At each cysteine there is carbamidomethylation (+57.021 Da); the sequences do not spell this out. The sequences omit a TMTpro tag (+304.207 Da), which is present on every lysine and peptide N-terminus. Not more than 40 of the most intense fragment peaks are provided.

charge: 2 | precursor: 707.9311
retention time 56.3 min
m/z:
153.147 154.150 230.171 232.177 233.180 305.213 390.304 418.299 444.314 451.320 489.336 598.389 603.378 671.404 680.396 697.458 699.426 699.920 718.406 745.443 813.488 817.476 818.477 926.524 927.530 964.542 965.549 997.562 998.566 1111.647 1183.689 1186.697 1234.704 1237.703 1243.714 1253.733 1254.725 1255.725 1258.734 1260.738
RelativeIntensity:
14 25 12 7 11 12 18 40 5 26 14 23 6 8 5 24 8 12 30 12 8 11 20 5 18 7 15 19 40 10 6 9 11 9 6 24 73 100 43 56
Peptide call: IANDVFK (high)
Error: -0.0 ppm
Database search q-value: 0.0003
Taxon: Mus musculus
Observed mass: 1413.848 Da
Fragment annotation: b1+ at 418.299; b4+ at 718.406; y1+ at 451.320; y3+ at 697.458; y2+ at 598.389; y6+ at 997.562; a1+ at 390.304; b2+ at 489.336; cleaved tag at 305.213; b5+ at 817.476; b6+ at 964.542; b3+ at 603.378; y5+ at 926.524

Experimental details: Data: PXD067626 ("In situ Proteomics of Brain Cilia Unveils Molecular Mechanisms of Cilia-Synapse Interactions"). The sample was obtained from Mus musculus. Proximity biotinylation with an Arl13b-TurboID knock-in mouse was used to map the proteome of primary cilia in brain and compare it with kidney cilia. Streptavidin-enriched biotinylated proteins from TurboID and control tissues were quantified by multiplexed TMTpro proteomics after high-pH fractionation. Proteolysis: trypsin. Fragmentation was done with HCD.